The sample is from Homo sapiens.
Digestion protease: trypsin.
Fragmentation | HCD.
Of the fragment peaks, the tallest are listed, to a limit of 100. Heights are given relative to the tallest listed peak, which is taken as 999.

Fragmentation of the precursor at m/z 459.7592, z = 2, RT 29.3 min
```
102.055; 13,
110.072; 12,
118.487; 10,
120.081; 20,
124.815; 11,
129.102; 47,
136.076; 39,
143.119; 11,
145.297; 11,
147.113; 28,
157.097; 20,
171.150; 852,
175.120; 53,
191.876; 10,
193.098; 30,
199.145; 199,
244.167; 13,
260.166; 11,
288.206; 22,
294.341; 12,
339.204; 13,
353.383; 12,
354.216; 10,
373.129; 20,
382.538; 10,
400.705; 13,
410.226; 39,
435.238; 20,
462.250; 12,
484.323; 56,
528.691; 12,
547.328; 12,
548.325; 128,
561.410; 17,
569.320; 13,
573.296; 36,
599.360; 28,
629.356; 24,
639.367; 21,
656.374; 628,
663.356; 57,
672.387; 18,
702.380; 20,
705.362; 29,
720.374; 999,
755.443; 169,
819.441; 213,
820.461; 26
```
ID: VVGDLM[+15.9949]LR
Confidence: 99%
Modifications: oxidation on M6 | Molecular formula: C39H71N11O12S | Backbone bonds with an ion: 7 of 7 | Protein match: FHF complex subunit HOOK interacting protein 2A (FHIP2A, Q5W0V3) | Taxon: Homo sapiens | Neutral mass: 917.504 Da
Annotated peaks:
129.102  int. VG-CO
157.097  int. VG
171.150  a2+
175.120  y1+
199.145  b2+
288.206  y2+
410.226  y7++
435.238  y3+
484.323  y4-CH4SO+
548.325  y4+
656.374  y6-CH4SO+
663.356  y5+
720.374  y6+
755.443  y7-CH4SO+
819.441  y7+